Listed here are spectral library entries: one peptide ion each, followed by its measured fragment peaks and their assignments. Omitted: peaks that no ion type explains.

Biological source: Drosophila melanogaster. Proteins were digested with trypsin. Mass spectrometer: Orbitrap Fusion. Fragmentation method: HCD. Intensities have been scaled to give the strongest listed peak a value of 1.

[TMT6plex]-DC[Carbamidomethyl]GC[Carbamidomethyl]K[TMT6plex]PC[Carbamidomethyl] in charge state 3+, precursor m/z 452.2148
	722.278, 0.127 <b4>
	694.283, 0.170 <a4>
	633.357, 0.021 <y3>
	562.248, 0.121 <b3>
	540.271, 0.146 <b5^2+>
	534.253, 0.031 <a3>
	505.227, 0.117 <b2>
	477.232, 0.064 <a2>
	345.196, 0.166 <b1>
	276.100, 0.923 <y2>
	230.169, 1.000 <tag ion>
	179.048, 0.642 <y1>
	133.043, 0.147 <immonium C(cam)>
Posterior probability: 99%

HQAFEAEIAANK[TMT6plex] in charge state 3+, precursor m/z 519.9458
	813.352, 0.894 <b7>
	795.343, 0.070 <b7-H2O>
	785.358, 0.141 <a7>
	684.308, 0.411 <b6>
	656.315, 0.096 <a6>
	632.393, 0.577 <y4>
	613.272, 0.403 <b5>
	585.277, 0.060 <a5>
	561.355, 0.727 <y3>
	544.330, 0.080 <y3-NH3>
	490.318, 0.715 <y2>
	484.230, 0.243 <b4>
	476.214, 0.051 <int(QAFE)>
	473.293, 0.101 <y2-NH3>
	376.275, 0.586 <y1>
	337.162, 0.197 <b3>
	319.151, 0.172 <b3-H2O>
	266.124, 0.507 <b2>
	249.098, 0.134 <b2-NH3>
	248.114, 0.050 <b2-H2O>
	230.170, 1.000 <tag ion>
	201.087, 0.150 <int(EA)>
	143.081, 0.082 <int(AA)>
	120.081, 0.173 <immonium F>
	115.087, 0.150 <int(AA-CO)>
	110.071, 0.607 <immonium H>
Posterior probability: 99%

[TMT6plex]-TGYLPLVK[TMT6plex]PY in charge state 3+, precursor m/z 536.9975
	874.522, 0.150 <b6>
	846.526, 0.106 <a6>
	735.458, 0.077 <y4>
	667.471, 0.144 <int(PLVK[TMT6plex])>
	664.387, 0.838 <b4>
	636.392, 0.337 <y3>
	551.302, 1.000 <b3>
	523.307, 0.379 <a3>
	457.335, 0.073 <int(VK[TMT6plex])>
	455.319, 0.087 <int(K[TMT6plex]P)>
	388.239, 0.174 <b2>
	279.133, 0.580 <y2>
	230.169, 0.868 <tag ion>
	211.144, 0.211 <int(LP)>
	183.149, 0.232 <int(LP-CO)>
	136.075, 0.189 <immonium Y>
Posterior probability: 99%

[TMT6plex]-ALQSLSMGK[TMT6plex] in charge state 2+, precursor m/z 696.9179
	1092.627, 0.287 <y8>
	979.547, 0.191 <y7>
	960.536, 0.200 <b7>
	851.486, 0.176 <y6>
	764.456, 0.215 <y5>
	742.465, 0.191 <b5>
	651.370, 0.291 <y4>
	629.382, 0.281 <b4>
	564.338, 0.168 <y3>
	542.351, 0.275 <b3>
	514.354, 0.146 <a3>
	433.299, 0.157 <y2>
	414.290, 0.192 <b2>
	386.298, 0.113 <a2>
	376.275, 0.350 <y1>
	301.206, 0.520 <b1>
	273.213, 0.135 <a1>
	230.170, 1.000 <tag ion>
Posterior probability: 99%